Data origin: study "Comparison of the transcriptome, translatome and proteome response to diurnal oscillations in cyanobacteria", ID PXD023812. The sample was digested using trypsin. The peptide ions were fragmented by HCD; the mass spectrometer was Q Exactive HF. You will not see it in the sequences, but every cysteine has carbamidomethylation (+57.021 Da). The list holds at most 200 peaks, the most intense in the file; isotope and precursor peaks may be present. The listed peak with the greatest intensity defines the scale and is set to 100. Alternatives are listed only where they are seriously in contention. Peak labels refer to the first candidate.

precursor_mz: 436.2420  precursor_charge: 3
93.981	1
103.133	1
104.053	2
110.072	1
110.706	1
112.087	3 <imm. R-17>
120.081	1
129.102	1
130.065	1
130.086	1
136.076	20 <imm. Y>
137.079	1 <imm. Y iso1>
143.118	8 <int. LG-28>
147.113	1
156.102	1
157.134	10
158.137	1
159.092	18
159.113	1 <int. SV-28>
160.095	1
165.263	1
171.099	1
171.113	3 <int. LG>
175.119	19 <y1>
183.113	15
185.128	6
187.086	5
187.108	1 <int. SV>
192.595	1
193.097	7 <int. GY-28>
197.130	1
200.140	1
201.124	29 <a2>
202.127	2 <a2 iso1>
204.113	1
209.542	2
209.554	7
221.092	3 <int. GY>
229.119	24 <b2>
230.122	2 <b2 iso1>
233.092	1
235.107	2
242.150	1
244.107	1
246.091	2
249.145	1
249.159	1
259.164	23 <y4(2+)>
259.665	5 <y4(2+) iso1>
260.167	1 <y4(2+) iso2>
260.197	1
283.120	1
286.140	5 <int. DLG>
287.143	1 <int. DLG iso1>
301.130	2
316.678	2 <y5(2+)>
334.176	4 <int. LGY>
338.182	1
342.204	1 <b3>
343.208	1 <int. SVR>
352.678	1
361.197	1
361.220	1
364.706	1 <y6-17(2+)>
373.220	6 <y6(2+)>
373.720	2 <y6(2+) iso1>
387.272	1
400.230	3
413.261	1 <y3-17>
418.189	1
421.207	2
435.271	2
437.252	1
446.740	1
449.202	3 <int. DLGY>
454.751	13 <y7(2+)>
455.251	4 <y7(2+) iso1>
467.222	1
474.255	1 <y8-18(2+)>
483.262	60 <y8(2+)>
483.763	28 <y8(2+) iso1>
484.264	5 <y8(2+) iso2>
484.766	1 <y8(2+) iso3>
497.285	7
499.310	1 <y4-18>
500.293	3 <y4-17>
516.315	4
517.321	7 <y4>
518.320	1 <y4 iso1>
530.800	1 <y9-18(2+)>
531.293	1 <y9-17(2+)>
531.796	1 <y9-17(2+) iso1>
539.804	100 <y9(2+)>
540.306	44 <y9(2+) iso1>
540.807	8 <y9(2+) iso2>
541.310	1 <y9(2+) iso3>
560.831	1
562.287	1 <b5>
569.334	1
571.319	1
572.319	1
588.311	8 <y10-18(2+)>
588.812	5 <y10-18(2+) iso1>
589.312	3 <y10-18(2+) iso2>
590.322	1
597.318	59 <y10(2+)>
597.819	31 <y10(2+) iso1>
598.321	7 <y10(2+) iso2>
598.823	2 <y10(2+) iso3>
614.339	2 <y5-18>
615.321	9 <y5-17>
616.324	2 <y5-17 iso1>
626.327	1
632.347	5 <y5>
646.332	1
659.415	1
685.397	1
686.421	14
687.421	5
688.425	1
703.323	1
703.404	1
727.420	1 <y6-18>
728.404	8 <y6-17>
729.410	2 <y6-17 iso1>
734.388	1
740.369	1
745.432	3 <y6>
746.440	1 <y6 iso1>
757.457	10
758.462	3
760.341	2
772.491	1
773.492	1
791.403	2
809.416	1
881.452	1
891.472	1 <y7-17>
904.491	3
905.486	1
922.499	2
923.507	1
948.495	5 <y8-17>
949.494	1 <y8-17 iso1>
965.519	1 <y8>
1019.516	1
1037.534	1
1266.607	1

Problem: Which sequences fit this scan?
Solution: LDLGYLDSVRR
Assignment confidence: 99%
Looks chimeric with: IAGLEVLR, charge 2, m/z 435.77; its peaks: b2 185.128, b3 242.150, y3 387.272, y4 516.315, y6 686.421, y7 757.457